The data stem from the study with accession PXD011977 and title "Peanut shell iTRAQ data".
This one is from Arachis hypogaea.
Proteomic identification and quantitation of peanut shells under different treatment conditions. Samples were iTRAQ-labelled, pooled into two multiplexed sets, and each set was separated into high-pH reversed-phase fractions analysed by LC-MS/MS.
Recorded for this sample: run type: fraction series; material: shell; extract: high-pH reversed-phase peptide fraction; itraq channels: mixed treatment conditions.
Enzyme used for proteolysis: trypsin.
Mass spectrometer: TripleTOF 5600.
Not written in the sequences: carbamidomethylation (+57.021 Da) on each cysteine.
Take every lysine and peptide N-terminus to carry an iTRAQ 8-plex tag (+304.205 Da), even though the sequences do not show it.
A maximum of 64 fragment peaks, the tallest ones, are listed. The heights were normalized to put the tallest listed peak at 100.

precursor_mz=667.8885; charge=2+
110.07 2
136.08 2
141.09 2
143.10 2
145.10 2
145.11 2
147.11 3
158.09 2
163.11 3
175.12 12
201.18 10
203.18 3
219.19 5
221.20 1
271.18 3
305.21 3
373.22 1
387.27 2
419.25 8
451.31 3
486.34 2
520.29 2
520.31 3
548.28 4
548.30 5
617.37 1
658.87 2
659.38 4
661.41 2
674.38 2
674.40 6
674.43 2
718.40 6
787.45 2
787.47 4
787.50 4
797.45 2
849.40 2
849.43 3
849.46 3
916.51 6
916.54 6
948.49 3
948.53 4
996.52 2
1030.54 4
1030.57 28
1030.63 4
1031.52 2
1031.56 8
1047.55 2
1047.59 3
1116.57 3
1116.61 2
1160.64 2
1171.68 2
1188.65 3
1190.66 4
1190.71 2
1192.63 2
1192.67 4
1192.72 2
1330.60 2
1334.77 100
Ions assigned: y1 = 175.12, y3 = 387.27, y4 = 486.34, y5 = 617.37, y6 = 674.40, y7 = 787.50, y8 = 916.54, b1 = 419.25, b2 = 548.30, b4 = 718.40, b5 = 849.43, b6 = 948.53, b7 = 1047.59, y1-NH3 = 158.09, y2-NH3 = 271.18, b7-NH3 = 1030.57, a2 = 520.31, parent-H2O^2 = 658.87, parent-NH3^2 = 659.38, parent = 1334.77, intact tag = 305.21
Top hit: NEIGMVVIR (99%)
PTMs: only the fixed ones
Elemental formula: C51[13C]7H103N16[15N]O16S
Mass error: -5.3 ppm
Share of listed intensity explained: 62%
Bonds covered: 8 of 8
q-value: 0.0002
Order taken from the database: none